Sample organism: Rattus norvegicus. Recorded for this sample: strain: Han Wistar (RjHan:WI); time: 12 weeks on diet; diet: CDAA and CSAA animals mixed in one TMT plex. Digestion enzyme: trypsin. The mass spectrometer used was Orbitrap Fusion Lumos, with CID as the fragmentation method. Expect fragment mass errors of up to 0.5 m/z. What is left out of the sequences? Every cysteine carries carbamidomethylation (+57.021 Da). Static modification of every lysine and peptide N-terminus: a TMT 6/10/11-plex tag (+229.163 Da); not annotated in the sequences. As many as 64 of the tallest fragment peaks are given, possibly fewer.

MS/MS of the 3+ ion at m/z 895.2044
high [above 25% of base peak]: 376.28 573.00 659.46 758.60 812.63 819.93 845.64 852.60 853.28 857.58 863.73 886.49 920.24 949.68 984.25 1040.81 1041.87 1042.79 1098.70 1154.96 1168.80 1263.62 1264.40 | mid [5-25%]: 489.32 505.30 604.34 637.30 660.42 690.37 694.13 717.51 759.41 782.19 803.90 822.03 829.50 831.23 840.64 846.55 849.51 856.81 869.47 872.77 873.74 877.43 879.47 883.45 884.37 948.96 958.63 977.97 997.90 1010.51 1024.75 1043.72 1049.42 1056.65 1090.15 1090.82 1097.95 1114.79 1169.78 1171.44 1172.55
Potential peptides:
1. LTEVKDELEPLIQLVEK (prob. 99%)
Intensity explained: 39%
Bond coverage: 11 of 16
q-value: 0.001
Protein match: Something about silencing protein 10 (Utp3, Q6AXX4)
Taxon: Rattus norvegicus
Measured neutral mass: 2682.591 Da
Residues whose order the peaks leave open: T2-D6, P10-L11
Ions assigned:
376.28 → y1
505.30 → y2
573.00 → b6²⁺
604.34 → y3
637.30 → b7²⁺
694.13 → b8²⁺
717.51 → y4
758.60 → b9²⁺
845.64 → y5
846.55 → y5+i
863.73 → b11²⁺
920.24 → b12²⁺
958.63 → y6
984.25 → b13²⁺
1040.81 → b14²⁺
1090.15 → b15²⁺
1154.96 → b16²⁺
1168.80 → y8
1169.78 → y8+i
1171.44 → y16²⁺